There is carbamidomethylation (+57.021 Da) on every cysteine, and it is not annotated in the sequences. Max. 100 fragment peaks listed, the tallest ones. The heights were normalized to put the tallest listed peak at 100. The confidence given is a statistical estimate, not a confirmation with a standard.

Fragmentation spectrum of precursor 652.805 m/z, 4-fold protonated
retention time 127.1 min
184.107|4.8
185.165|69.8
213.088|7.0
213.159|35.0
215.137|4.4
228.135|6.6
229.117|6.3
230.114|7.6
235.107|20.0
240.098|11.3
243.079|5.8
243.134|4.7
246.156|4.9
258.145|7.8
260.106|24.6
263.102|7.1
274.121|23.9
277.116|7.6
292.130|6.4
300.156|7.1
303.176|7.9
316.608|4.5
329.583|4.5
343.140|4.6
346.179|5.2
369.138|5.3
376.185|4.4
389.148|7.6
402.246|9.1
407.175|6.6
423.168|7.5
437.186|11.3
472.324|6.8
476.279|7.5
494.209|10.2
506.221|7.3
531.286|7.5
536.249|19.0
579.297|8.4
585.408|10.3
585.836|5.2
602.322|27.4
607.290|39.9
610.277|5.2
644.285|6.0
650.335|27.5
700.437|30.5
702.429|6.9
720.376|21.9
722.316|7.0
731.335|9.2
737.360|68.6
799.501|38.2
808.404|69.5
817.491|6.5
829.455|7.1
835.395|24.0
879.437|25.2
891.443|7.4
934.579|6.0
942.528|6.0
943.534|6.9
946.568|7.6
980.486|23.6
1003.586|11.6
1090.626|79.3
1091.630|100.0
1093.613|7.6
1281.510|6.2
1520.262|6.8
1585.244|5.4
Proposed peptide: LCYVALDFEQEMQTAASSSSLEK via the M+1 peak, probability 50%; or LCYVALDFEQEMETAASSSSLEK, probability 40%
Observed mass: 2607.191 Da (M+1 peak)
Assignments, assuming the first: 230.11 = internal AAS, 258.15 = y2-H2O, 274.12 = b2, 300.16 = internal ALD, 376.19 = internal LDF, 389.15 = internal QEM, 423.17 = internal CYV, 437.19 = b3, 476.28 = y4, 494.21 = internal CYVA, 536.25 = b4, 579.30 = a5, 607.29 = b5, 650.34 = y6, 720.38 = b6, 737.36 = y7, 808.40 = y8, 835.40 = b7, 879.44 = y9, 980.49 = y10

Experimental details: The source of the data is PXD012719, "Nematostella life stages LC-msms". Material from Nematostella vectensis was analysed. The protein sample was treated with trypsin for digestion. The instrument in this experiment was Q Exactive; ions were fragmented by HCD.